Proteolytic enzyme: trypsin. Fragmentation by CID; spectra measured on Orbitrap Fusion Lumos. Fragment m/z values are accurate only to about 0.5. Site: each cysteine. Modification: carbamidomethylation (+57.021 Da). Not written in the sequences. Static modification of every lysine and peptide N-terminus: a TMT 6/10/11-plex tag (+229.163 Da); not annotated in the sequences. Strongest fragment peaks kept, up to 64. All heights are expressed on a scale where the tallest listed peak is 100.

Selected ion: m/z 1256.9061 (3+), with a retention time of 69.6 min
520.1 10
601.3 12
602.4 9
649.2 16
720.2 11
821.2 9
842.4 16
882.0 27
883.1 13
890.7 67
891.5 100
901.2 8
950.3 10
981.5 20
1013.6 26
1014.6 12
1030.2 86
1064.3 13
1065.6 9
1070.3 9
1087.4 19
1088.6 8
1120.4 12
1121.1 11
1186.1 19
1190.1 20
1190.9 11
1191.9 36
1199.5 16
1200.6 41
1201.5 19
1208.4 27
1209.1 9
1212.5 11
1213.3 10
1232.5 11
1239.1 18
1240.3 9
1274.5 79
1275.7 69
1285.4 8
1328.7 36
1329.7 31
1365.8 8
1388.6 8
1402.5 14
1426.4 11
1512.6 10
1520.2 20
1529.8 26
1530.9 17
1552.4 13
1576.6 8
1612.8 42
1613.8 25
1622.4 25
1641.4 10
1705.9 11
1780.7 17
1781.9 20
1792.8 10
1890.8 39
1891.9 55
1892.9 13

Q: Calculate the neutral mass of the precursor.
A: 3767.696 Da; that is (m/z − 1.00728) times 3.

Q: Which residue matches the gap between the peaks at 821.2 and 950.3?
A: The gap comes to 129.1. The residue that fits is glutamate (E), residue mass 129.0.

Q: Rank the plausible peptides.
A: APVSSTESVIQSNT(+79.97)PT(+79.97)PPPSQPLNETAEEESR 85% or APVSSTESVIQS(+79.97)NTPT(+79.97)PPPSQPLNETAEEESR 10%
Localization is not certain.

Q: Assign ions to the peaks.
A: y4 (520.1); y5 (649.2); y6 (720.2); y7 (821.2); y8 (950.3); y9 (1064.3); y11 (1274.5); y12 (1402.5); y15^2 (842.4); y16 (1780.7); y16^2 (890.7); y17^2 (981.5); y18^2 (1030.2); y19^2 (1120.4); y22^2 (1285.4); b9 (1087.4); b10 (1200.6); b11 (1328.7); b13 (1529.8); y16-18^2 (882.0); b13-17 (1512.6); b14-98 (1612.8); b16-98 (1890.8); b21-98^2 (1199.5); b21-18^2 (1239.1); b9+i (1088.6); b10+i (1201.5); y11+i (1275.7); b11+i (1329.7); b13+i (1530.9); b14-98+i (1613.8); b16-98+i (1891.9)

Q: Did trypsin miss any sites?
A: Missed sites: 0.

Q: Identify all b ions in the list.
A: b9, b10, b11 and b13.